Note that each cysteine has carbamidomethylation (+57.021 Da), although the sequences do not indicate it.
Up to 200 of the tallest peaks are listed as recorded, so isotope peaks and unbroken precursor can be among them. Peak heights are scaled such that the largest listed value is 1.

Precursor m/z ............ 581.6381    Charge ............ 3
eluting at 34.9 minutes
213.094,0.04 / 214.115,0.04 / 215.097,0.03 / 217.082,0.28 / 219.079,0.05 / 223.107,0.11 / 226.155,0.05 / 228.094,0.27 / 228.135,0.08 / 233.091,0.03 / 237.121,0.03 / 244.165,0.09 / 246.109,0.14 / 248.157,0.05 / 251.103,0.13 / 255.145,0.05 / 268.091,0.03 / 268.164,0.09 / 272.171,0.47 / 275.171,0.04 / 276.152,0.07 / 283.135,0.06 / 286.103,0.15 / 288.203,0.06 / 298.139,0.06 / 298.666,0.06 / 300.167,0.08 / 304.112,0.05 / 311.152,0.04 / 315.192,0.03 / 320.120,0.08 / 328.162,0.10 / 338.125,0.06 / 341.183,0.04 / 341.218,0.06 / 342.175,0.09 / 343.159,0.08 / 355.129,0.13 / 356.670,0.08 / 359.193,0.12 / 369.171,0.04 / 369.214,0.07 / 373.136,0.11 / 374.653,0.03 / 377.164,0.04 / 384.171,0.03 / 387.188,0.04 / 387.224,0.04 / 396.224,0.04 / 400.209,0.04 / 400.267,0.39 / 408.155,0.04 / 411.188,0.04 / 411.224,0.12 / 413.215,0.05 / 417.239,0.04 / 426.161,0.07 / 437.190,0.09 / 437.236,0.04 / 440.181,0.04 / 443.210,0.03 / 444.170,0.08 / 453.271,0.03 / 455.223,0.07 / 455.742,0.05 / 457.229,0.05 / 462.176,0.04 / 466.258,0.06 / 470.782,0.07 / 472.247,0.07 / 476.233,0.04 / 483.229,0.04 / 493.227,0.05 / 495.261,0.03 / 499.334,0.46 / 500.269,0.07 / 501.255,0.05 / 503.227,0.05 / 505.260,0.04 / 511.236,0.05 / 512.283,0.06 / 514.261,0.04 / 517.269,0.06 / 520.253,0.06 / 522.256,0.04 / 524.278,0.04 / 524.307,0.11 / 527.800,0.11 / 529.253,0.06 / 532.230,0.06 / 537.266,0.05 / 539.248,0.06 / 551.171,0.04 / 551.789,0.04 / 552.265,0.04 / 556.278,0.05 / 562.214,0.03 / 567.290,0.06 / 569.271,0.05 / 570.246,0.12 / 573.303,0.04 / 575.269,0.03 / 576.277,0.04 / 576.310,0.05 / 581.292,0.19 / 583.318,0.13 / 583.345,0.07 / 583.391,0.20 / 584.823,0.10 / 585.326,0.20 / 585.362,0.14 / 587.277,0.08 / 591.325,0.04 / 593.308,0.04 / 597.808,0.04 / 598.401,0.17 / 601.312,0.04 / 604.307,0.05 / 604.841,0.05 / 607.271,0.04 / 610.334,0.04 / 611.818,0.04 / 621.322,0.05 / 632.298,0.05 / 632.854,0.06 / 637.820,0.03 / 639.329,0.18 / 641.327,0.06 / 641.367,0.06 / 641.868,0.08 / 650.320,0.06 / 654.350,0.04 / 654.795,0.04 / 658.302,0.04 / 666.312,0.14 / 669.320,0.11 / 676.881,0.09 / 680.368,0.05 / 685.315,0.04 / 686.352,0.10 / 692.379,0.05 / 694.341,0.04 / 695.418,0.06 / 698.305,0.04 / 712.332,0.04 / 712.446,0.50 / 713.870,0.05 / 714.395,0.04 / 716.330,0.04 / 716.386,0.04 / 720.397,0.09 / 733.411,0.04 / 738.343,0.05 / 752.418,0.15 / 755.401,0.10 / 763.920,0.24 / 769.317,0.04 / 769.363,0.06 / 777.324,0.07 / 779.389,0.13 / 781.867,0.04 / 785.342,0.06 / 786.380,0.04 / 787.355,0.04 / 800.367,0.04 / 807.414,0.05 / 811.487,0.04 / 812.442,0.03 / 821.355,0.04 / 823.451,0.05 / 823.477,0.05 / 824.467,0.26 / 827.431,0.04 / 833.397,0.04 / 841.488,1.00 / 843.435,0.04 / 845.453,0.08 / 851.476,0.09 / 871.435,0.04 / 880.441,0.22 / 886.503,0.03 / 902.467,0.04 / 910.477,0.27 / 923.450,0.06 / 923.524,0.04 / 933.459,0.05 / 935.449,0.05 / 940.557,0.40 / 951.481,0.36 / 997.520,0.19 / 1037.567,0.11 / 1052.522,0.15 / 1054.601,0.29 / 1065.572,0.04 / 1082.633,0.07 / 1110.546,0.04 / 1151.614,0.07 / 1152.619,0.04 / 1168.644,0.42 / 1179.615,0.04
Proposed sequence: SESSALNNVENVVKPR [0.99]
Share of listed intensity explained: 41%; Bond coverage: 13 of 15; Neutral mass: 1741.892 Da
Fragment ions: 217.08 b2; 226.16 internal-KP; 228.14 internal-LN; 246.11 internal-SSA; 255.15 y2-NH3; 272.17 y2; 286.10 b3-H2O; 304.11 b3; 328.16 internal-NNV; 342.18 internal-LNN; 343.16 internal-NVE; 359.19 internal-SSAL; 373.14 b4-H2O; 400.27 y3; 413.22 internal-ALNN; 444.17 b5-H2O; 470.78 y8++; 499.33 y4; 527.80 y9++; 575.27 b6; 576.31 y10-NH3++; 584.82 y10++; 598.40 y5; 632.85 y11-NH3++; 641.37 y11++; 641.87 y11++ M+1; 676.88 y12++; 695.42 y6-NH3; 712.45 y6; 720.40 y13++; 755.40 y14-NH3++; 763.92 y14++; 785.34 b8-H2O; 823.48 y7-H2O; 824.47 y7-NH3; 841.49 y7; 923.52 y8-NH3; 940.56 y8; 1037.57 y9-NH3; 1054.60 y9; 1151.61 y10-NH3; 1152.62 y10-NH3 M+1; 1168.64 y10

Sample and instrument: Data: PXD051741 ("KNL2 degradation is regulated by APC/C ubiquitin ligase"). The specimen is from Arabidopsis thaliana. Conditions of this sample: extract: IgG bead affinity purification, in-gel tryptic digest. Digestion of the proteins employed trypsin. MS instrument: maXis.